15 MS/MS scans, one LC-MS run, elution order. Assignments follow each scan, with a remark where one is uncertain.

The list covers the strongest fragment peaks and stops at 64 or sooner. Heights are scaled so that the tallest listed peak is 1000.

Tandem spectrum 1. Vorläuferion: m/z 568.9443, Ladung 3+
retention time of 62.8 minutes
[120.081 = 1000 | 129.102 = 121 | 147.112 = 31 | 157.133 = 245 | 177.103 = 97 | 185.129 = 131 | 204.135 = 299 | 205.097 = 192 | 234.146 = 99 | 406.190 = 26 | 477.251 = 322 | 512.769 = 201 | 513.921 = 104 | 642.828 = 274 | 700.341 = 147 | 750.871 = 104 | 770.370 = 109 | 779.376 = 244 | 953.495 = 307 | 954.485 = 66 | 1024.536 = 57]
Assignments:
- y1, 147.112
- y2, 204.135
- y4, 406.190
- y13²⁺, 642.828
- y14²⁺, 700.341
- y15²⁺, 750.871
- y16²⁺, 779.376
- b2, 205.097
- y1-H2O, 129.102
- y16-H2O²⁺, 770.370
- a2, 177.103
- imm. F, 120.081
Top candidate: FGTDGSGAEHLKVSDGK (0.90)
PTMs: none
Neutral mass: 1703.811 Da

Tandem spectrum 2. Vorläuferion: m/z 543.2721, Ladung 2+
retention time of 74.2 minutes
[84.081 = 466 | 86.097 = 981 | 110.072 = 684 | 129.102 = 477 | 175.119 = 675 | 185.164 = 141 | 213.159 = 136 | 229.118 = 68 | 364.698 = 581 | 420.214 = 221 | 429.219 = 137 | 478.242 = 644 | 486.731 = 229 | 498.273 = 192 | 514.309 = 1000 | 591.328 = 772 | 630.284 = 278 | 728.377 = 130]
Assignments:
- y1, 175.119
- y4, 478.242
- y5, 591.328
- y6²⁺, 364.698
- y7²⁺, 429.219
- y8²⁺, 486.731
- b2, 229.118
- y7-H2O²⁺, 420.214
- imm. L/I, 86.097
- imm. H, 110.072
Top candidate: LDEHLTAMR (0.99)
PTMs: none
Neutral mass: 1084.530 Da

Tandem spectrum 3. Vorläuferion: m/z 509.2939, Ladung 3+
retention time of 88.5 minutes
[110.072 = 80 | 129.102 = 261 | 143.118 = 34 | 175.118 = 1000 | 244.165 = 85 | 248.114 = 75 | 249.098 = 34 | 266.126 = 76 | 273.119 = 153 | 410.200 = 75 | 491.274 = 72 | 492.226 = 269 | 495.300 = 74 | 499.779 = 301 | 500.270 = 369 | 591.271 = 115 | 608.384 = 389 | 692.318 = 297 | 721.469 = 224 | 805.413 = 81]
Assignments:
- y5, 591.271
- y6, 692.318
- b4, 495.300
- b5, 608.384
- b6, 721.469
- y1-H2O, 129.102
Top candidate: QRPIIIITSNNEK (0.90)
PTMs: none
Neutral mass: 1524.860 Da

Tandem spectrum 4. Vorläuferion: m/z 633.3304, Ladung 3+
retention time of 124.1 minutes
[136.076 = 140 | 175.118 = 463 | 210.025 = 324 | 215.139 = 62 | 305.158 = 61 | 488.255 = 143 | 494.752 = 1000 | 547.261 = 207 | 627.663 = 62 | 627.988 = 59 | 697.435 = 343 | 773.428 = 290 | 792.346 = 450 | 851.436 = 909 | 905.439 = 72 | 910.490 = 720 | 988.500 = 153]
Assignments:
- y1, 175.118
- y8, 851.436
- y9, 988.500
- y9²⁺, 494.752
- b4, 547.261
- b6, 773.428
- b7, 910.490
- parent-NH3³⁺, 627.663
Top candidate: RFQDLLHHGGFNVTTR (0.90)
PTMs: none
Neutral mass: 1896.969 Da

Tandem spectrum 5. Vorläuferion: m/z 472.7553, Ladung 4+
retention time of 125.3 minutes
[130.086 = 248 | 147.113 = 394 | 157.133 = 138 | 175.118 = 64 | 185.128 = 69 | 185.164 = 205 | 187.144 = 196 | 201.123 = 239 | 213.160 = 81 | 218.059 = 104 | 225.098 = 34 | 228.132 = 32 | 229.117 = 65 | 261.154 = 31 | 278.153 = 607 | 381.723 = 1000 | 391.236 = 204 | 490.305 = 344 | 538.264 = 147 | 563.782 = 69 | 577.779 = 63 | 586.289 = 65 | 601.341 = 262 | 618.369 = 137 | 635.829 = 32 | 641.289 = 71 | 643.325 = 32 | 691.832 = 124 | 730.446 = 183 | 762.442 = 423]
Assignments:
- y1, 147.113
- y2, 278.153
- y3, 391.236
- y4, 490.305
- y5, 618.369
- b2, 229.117
- b10²⁺, 586.289
- b11²⁺, 635.829
- y1-NH3, 130.086
- y5-NH3, 601.341
- b10-NH3²⁺, 577.779
- a2, 201.123
- VI-CO internal, 185.164
- VI internal, 213.160
- SH internal, 225.098
- VQ internal, 228.132
Top candidate: VESHFDKITNVQVIMK (0.90)
PTMs: none
Neutral mass: 1886.992 Da

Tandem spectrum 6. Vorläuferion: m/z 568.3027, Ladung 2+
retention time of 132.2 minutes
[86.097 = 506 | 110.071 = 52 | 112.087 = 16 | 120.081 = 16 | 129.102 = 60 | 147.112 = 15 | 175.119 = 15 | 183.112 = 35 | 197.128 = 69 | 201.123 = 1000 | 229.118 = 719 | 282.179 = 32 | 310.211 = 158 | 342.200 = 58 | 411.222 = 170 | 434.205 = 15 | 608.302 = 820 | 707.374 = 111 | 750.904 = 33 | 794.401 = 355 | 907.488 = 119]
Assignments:
- y1, 147.112
- y5, 608.302
- y6, 707.374
- y7, 794.401
- y8, 907.488
- b2, 229.118
- b3, 342.200
- y1-H2O, 129.102
- b4-H2O, 411.222
- a2, 201.123
- VP internal, 197.128
- imm. L/I, 86.097
Top candidate: DLLSVPSNYK (0.99)
PTMs: none
Neutral mass: 1134.591 Da

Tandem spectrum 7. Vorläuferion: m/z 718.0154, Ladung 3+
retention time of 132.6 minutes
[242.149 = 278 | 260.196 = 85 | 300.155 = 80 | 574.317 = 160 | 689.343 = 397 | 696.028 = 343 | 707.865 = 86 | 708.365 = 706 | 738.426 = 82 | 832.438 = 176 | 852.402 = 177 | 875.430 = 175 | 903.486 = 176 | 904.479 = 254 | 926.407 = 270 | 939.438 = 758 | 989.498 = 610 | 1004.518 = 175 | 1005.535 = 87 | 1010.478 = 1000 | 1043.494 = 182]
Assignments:
- y2, 260.196
- y5, 574.317
- y6, 689.343
- y7, 852.402
- y8, 939.438
- y9, 1010.478
- b2, 242.149
- b10, 1043.494
Top candidate: IQATLTDDQGVASYDADQLK (0.90)
PTMs: none
Neutral mass: 2151.024 Da

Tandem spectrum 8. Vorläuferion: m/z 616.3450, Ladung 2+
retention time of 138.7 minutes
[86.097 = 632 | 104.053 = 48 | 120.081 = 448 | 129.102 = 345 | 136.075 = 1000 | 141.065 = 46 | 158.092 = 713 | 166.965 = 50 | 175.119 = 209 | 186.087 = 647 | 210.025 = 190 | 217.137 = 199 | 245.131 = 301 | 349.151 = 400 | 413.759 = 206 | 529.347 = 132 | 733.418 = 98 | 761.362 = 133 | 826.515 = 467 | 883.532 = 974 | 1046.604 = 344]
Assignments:
- y1, 175.119
- y4, 529.347
- y7, 826.515
- y7²⁺, 413.759
- y8, 883.532
- y9, 1046.604
- b2, 186.087
- b3, 349.151
- a2, 158.092
- imm. L/I, 86.097
- imm. Y, 136.075
Top candidate: NAYGPTVLQLR (0.99)
PTMs: none
Neutral mass: 1230.675 Da

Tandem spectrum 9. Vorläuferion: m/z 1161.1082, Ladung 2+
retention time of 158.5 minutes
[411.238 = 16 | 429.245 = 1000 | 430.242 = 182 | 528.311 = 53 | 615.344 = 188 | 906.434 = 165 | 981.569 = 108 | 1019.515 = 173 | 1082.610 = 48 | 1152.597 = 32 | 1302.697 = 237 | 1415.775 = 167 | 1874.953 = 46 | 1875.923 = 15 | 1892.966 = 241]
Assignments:
- y5, 429.245
- y6, 528.311
- y7, 615.344
- y11, 981.569
- y12, 1082.610
- y14, 1302.697
- y15, 1415.775
- b8, 906.434
- b9, 1019.515
- b18, 1892.966
- b18-H2O, 1874.953
- b18-NH3, 1875.923
- parent-NH3²⁺, 1152.597
Top candidate: KDSQGNYIIGYTGPVISVPAGGK (0.90)
PTMs: none
Neutral mass: 2320.202 Da

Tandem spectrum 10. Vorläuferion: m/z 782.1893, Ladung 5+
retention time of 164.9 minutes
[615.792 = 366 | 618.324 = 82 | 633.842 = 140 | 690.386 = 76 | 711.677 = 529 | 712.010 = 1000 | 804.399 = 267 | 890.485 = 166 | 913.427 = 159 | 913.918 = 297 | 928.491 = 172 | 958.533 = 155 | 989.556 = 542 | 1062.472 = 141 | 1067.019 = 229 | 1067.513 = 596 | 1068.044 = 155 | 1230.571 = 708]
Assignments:
- y5, 618.324
- y6, 804.399
- y8, 1062.472
- y10, 1230.571
- y10²⁺, 615.792
- b8, 928.491
- b11²⁺, 633.842
- b12²⁺, 690.386
- b17-NH3²⁺, 958.533
Top candidate: KYSDHIALPIQLPKEQAATEGEEQPAEEWETVNR (0.60)
Neutral mass: 3905.910 Da

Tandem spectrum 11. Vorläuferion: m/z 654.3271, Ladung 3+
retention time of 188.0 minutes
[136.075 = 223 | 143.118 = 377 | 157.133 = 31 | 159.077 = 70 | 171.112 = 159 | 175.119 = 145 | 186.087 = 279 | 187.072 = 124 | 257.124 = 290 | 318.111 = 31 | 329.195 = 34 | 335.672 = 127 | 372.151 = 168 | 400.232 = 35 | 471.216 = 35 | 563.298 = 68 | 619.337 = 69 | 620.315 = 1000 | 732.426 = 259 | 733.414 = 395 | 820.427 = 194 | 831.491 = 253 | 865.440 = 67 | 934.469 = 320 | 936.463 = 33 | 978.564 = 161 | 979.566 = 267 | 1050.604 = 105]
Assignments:
- y1, 175.119
- y3, 329.195
- y4, 400.232
- y5, 563.298
- y6, 620.315
- y7, 733.414
- y8, 820.427
- y9, 934.469
- b2, 187.072
- b4, 372.151
- b5, 471.216
- a2, 159.077
- IG-CO internal, 143.118
- IG internal, 171.112
- imm. Y, 136.075
Top candidate: DAQGVSVGEALNSIGYAGPR (0.99)
PTMs: none
Neutral mass: 1959.959 Da
Apparently also in the isolation window: ANAAFVLETLTR (2+, m/z 653.36): b2 186.087, b3 257.124, y5 619.337, y6 732.426, y7 831.491, y8 978.564

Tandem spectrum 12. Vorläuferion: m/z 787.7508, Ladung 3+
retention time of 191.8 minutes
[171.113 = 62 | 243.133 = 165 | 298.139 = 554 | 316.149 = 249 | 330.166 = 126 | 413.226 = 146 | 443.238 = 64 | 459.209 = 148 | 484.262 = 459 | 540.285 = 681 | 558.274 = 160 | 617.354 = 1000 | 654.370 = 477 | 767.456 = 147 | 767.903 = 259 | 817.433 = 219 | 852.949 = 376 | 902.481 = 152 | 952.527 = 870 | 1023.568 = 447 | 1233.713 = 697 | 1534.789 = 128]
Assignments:
- y3, 413.226
- y4, 484.262
- y6, 654.370
- y7, 767.456
- y9, 952.527
- y10, 1023.568
- y12, 1233.713
- y12²⁺, 617.354
- y15, 1534.789
- y15²⁺, 767.903
- y16²⁺, 817.433
- y17²⁺, 852.949
- y18²⁺, 902.481
- b3, 316.149
- b5, 558.274
- b3-H2O, 298.139
- VA internal, 171.113
- EL internal, 243.133
- SEL internal, 330.166
- SELE internal, 459.209
Top candidate: VSELEVAVADDPLAGQLGIAHTR (0.99)
PTMs: none
Neutral mass: 2360.231 Da

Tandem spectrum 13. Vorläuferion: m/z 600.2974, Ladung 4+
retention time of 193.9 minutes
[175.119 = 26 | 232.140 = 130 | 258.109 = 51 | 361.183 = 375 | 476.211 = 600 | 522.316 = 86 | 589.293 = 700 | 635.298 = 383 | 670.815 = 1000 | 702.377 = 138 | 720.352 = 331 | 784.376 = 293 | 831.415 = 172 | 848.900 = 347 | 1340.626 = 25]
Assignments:
- y1, 175.119
- y2, 232.140
- y3, 361.183
- y4, 476.211
- y5, 589.293
- y6, 702.377
- y7, 831.415
- b11²⁺, 635.298
- b12, 1340.626
- b12²⁺, 670.815
- b13²⁺, 720.352
- b14²⁺, 784.376
- b15²⁺, 848.900
- QE internal, 258.109
Top candidate: AESEHYRPVAEAVQELLDEGR (0.99)
PTMs: none
Neutral mass: 2397.160 Da

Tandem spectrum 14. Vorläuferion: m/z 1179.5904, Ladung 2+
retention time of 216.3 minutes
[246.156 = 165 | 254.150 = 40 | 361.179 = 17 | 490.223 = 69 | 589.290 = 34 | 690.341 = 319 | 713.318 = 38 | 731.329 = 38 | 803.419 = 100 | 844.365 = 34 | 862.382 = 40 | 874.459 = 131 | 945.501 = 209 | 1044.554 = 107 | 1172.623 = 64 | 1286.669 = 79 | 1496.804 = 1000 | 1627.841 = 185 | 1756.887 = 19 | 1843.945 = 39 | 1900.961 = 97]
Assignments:
- y2, 246.156
- y3, 361.179
- y4, 490.223
- y5, 589.290
- y6, 690.341
- y7, 803.419
- y8, 874.459
- y9, 945.501
- y10, 1044.554
- y11, 1172.623
- y12, 1286.669
- y14, 1496.804
- y15, 1627.841
- y16, 1756.887
- y17, 1843.945
- y18, 1900.961
- b7, 731.329
- b8, 862.382
- b3-H2O, 254.150
- b7-H2O, 713.318
- b8-H2O, 844.365
Top candidate: VTAWGSEMPLNQVAAITVEDAR (0.99)
PTMs: none
Neutral mass: 2357.166 Da

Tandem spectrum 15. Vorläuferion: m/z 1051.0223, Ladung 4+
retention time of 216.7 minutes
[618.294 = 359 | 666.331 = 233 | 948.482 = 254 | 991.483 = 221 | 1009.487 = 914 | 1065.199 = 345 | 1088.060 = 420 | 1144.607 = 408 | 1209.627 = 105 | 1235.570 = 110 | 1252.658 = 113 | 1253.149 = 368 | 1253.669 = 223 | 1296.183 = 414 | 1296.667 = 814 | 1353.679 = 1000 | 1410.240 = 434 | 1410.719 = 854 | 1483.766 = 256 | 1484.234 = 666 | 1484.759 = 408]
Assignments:
- y19²⁺, 1088.060
- y20²⁺, 1144.607
- y22²⁺, 1252.658
- y23²⁺, 1296.183
- y24²⁺, 1353.679
- y25²⁺, 1410.240
- y26²⁺, 1483.766
- b6, 666.331
- b10, 1009.487
- b12, 1235.570
- b12²⁺, 618.294
- b10-H2O, 991.483
Top candidate: NIAMHVAASNPEFLDSSEISAEAIEREKNVFLQLNADK (0.60)
Neutral mass: 4200.060 Da

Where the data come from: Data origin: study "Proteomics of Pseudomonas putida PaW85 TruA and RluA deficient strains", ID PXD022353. Organism of origin: Pseudomonas putida KT2440. Digestion enzyme: trypsin. The measurements were made on LTQ Orbitrap XL.